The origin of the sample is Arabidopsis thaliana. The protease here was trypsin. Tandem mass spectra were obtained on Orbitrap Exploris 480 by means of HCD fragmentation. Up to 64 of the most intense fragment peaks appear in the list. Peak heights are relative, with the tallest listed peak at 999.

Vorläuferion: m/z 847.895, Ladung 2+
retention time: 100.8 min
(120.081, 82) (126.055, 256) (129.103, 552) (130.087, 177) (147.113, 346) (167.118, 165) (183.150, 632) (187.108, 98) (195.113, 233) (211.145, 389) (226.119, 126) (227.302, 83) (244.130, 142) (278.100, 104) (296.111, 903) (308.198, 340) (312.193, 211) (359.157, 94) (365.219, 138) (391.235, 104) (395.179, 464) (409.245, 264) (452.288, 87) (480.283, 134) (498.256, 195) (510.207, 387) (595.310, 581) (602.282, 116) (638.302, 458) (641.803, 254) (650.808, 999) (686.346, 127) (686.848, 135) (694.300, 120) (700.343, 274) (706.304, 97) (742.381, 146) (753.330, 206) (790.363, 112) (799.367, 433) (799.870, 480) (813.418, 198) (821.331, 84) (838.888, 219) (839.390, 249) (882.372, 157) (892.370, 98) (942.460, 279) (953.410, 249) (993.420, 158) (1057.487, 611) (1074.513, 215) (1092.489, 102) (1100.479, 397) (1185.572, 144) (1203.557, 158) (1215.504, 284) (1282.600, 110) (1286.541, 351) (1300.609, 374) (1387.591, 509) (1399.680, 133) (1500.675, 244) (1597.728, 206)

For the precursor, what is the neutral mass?
Multiplying (m/z − 1.00728) by 2 gives a neutral mass of 1693.775 Da.

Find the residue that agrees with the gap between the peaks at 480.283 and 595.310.
Peak-to-peak difference 115.027; matches aspartate (D), residue mass 115.027.

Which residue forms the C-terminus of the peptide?
Lysine (K).

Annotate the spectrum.
147.113 -> y1 +K, 296.111 -> y2 +C[+45.9877], 395.179 -> y3 +V, 510.207 -> y4 +D, 638.302 -> y5 +K, 753.330 -> y6 +D, 882.372 -> y7 +E, 953.410 -> y8 +A, 1100.479 -> y9 +F, 1215.504 -> y10 +D, 1286.541 -> y11 +A, 1387.591 -> y12 +T, 694.300 -> y12++, 1500.675 -> y13 +L, 1597.728 -> y14 +P, 799.367 -> y14++, 195.113 -> b2 +PP, 308.198 -> b3 +L, 409.245 -> b4 +T, 480.283 -> b5 +A, 595.310 -> b6 +D, 742.381 -> b7 +F, 813.418 -> b8 +A, 942.460 -> b9 +E, 1057.487 -> b10 +D, 1185.572 -> b11 +K, 1300.609 -> b12 +D, 650.808 -> b12++, 1399.680 -> b13 +V, 700.343 -> b13++, 129.103 -> y1-H2O, 130.087 -> y1-NH3, 278.100 -> y2-H2O, 790.363 -> y14-H2O++, 391.235 -> b4-H2O, 1282.600 -> b12-H2O, 641.803 -> b12-H2O++, 167.118 -> a2, 452.288 -> a5, 838.888 -> precursor-H2O++, 183.150 -> PL-CO internal, 211.145 -> PL internal, 244.130 -> DK internal, 312.193 -> PLT internal, 359.157 -> DKD internal, 498.256 -> PLTAD internal, 120.081 -> imm(F), 799.870 -> y14++ M+1, 839.390 -> precursor-H2O++ M+1

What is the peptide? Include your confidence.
{"PPLTADFAEDKDVC[+45.9877]K": "99%"}

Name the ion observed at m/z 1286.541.
Ion: y11. m/z: 1286.541. Corresponds to the last 11 residues (ADFAEDKDVCK), charge 1+.

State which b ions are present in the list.
b2, b3, b4, b5, b6, b7, b8, b9, b10, b11, b12 and b13.

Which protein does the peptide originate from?
Albumin (ALB, P02769, Bos taurus), residues 326 to 340.

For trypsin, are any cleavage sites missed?
1, located after K11.